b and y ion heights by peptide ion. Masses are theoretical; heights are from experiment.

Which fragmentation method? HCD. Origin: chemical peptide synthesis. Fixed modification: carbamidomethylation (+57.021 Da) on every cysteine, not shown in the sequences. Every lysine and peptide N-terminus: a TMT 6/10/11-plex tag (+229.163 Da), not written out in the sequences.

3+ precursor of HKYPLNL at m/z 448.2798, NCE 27
132.102[9] y1+|184.118[1] b1++|246.145[12] y2+|362.747[14] b2++|367.229[2] b1+
444.279[100] b3++|456.282[4] y4+|492.805[5] b4++|549.347[70] b5++|606.369[47] b6++

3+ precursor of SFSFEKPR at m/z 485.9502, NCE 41
175.119[87] y1+|272.172[74] y2+|315.218[39] y3++|317.202[56] b1+|379.740[6] y4++
453.274[8] y5++|464.271[58] b2+|496.790[18] y6++|551.303[100] b3+|570.324[26] y7++
592.839[39] b6++|629.430[10] y3+|698.371[34] b4+|758.472[8] y4+|827.414[39] b5+
905.541[9] y5+|992.573[15] y6+|1139.641[6] y7+

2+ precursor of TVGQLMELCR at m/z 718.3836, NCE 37
175.119[72] y1+|331.218[72] b1+|335.150[14] y2+|430.286[82] b2+|448.234[51] y3+
487.308[20] b3+|577.276[11] y4+|615.366[83] b4+|708.317[14] y5+|728.450[100] b5+
821.401[27] y6+|859.491[40] b6+|949.459[11] y7+|988.534[75] b7+|1006.481[61] y8+
1101.618[17] b8+|1105.549[49] y9+|1261.648[19] b9+

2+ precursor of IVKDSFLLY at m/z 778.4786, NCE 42
182.081[6] y1+|295.165[4] y2+|343.254[38] b1+|442.323[18] b2+|457.807[100] b4++
501.323[64] b5++|574.858[47] b6++|631.400[16] b7++|687.942[2] b8++|914.608[6] b4+
1001.640[4] b5+|1114.635[1] y7+|1148.708[4] b6+|1213.703[2] y8+

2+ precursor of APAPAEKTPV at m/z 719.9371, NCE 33
215.139[8] y2+|301.207[100] b1+|316.187[2] y3+|398.260[4] b2+|469.297[17] b3+
485.792[15] y7++|521.311[1] y8++|562.347[16] b7++|569.837[16] y9++|612.871[55] b8++
637.387[2] b5+|673.445[8] y4+|766.430[4] b6+|802.487[3] y5+|873.524[1] y6+
970.577[13] y7+|1041.614[2] y8+|1138.667[30] y9+

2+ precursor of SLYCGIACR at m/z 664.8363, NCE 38
175.119[100] y1+|317.202[44] b1+|335.150[7] y2+|406.187[10] y3+|430.286[31] b2+
519.271[3] y4+|576.292[13] y5+|593.350[22] b3+|736.323[15] y6+|753.380[14] b4+
810.402[51] b5+|899.386[18] y7+|923.486[23] b6+|994.523[13] b7+|1012.470[11] y8+

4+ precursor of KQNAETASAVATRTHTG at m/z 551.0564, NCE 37
177.087[27] y2+|294.218[5] b1++|358.247[5] b2++|415.268[17] b3++|421.728[7] y8++
450.787[30] b4++|515.308[80] b5++|565.832[78] b6++|596.344[15] b13+++|601.351[78] b7++
630.027[16] b14+++|644.867[100] b8++|672.342[35] y6+|675.713[29] b15+++|680.385[54] b9++
709.395[5] b16+++|729.919[11] b10++|743.379[75] y7+|842.448[25] y8+|913.485[12] y9+
1000.517[6] y10+

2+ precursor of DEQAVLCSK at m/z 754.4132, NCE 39
345.197[98] b1+|376.276[66] y1+|463.308[42] y2+|474.240[82] b2+|602.298[69] b3+
623.338[46] y3+|673.335[100] b4+|736.422[50] y4+|772.404[74] b5+|835.491[17] y5+
885.488[28] b6+|906.528[14] y6+|1034.587[9] y7+|1045.519[7] b7+|1163.629[8] y8+

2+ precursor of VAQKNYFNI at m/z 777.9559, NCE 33
246.145[6] y2+|329.239[44] b1+|393.213[2] y3+|400.276[17] b2+|443.300[16] b4++
500.321[32] b5++|528.334[11] b3+|581.853[66] b6++|655.387[79] b7++|712.409[100] b8++
885.592[3] b4+|999.635[3] b5+|1027.577[6] y6+|1155.636[6] y7+|1162.698[2] b6+
1226.673[19] y8+|1309.767[2] b7+

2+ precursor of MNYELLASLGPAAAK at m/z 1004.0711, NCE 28
361.211[19] b1+|376.276[48] y1+|447.313[33] y2+|475.254[17] b2+|518.350[19] y3+
638.317[16] b3+|686.440[53] y5+|743.461[100] y6+|767.360[36] b4+|856.545[28] y7+
880.444[40] b5+|943.577[52] y8+|993.528[53] b6+|1014.615[48] y9+|1064.565[48] b7+
1127.699[19] y10+|1151.597[21] b8+|1240.783[10] y11+|1264.681[12] b9+|1321.702[14] b10+
1369.825[5] y12+|1489.792[2] b12+|1532.889[2] y13+|1560.829[2] b13+|1631.866[2] b14+
1646.932[2] y14+

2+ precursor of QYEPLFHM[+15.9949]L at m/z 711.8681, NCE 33
279.137[28] y2+|358.229[15] b1+|416.196[47] y3+|521.292[10] b2+|563.265[10] y4+
572.803[100] b7++|646.321[37] b8++|650.335[63] b3+|747.387[9] b4+|773.401[7] y6+
860.472[61] b5+|1007.540[91] b6+|1144.599[7] b7+

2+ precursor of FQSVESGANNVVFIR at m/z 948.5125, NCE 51
175.119[94] y1+|288.203[12] y2+|377.239[100] b1+|435.271[9] y3+|505.297[83] b2+
534.340[6] y4+|592.329[91] b3+|633.408[4] y5+|691.398[38] b4+|747.451[1] y6+
820.440[30] b5+|907.472[10] b6+|964.494[16] b7+|989.553[2] y9+|1035.531[4] b8+
1076.585[1] y10+|1149.574[2] b9+

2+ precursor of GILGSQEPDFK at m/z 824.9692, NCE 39
287.192[43] b1+|376.276[34] y1+|400.276[58] b2+|513.360[33] b3+|523.344[100] y2+
570.381[23] b4+|638.371[5] y3+|657.413[17] b5+|735.424[79] y4+|785.472[28] b6+
864.466[13] y5+|914.514[43] b7+|992.525[3] y6+|1079.557[5] y7+|1126.594[25] b9+
1136.578[16] y8+|1249.663[10] y9+|1273.663[4] b10+

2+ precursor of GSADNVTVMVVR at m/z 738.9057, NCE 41
175.119[100] y1+|274.187[9] y2+|287.192[14] b1+|373.256[6] y3+|374.224[22] b2+
445.261[18] b3+|504.296[10] y4+|560.288[65] b4+|603.365[7] y5+|674.331[77] b5+
704.412[10] y6+|773.399[32] b6+|803.481[12] y7+|874.447[34] b7+|917.524[48] y8+
973.515[25] b8+|1104.556[11] b9+|1203.624[5] b10+|1302.693[10] b11+